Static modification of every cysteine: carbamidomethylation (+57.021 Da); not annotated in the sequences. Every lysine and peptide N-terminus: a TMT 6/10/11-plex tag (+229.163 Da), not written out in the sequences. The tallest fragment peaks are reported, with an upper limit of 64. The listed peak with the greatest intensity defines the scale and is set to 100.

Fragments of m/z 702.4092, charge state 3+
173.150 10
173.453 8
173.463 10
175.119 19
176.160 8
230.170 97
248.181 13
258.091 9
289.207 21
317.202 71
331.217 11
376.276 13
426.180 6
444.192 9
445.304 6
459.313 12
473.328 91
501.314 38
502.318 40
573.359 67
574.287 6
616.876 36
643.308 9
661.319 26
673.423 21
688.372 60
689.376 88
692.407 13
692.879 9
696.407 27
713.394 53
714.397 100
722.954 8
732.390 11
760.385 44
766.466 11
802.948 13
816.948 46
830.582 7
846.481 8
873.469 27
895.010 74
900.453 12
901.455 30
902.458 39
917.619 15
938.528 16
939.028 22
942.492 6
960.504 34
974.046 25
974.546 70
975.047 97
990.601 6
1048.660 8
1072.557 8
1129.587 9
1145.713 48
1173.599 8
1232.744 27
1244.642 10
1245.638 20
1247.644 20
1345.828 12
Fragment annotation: cleaved tag (230.17), internal PC (258.09), a1 (289.21), b1 (317.20), y1 (376.28), internal PCSV (444.19), y4^2+ (459.31), y2 (473.33), y6^2+ (573.36), b3 (574.29), y7^2+ (616.88), b4-H2O (643.31), b4 (661.32), y8^2+ (673.42), prec-H2O^3+ (696.41), y9^2+ (722.95), a5 (732.39), b5 (760.39), y10^2+ (766.47), b11^2+ (816.95), y3 (830.58), y11^2+ (846.48), b6 (873.47), y12^2+ (895.01), y4 (917.62), b7-H2O (942.49), b7 (960.50), y5 (1048.66), y6 (1145.71), y7 (1232.74), y8 (1345.83)
Likeliest peptide: SPCSVLSPMSKPK [confident]
Formula: C84[13C]12H164N19[15N]3O25S2
Mass error: +3.1 ppm
Matched intensity: 50%
Species: Homo sapiens
Order taken from the database: none
Likely also present: TLEDPDLNVR/2 at m/z 700.88, with y1 (175.12), y4 (501.31), b4 (688.37), y6 (713.39), b6 (900.45)

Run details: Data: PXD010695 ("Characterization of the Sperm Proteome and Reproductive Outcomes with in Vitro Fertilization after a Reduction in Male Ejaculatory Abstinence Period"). The sample under study is from Homo sapiens. Sample conditions: material: sperm from semen; clinical group: normal. Proteolysis was carried out with trypsin. Fragmentation: HCD; instrument: Orbitrap Fusion.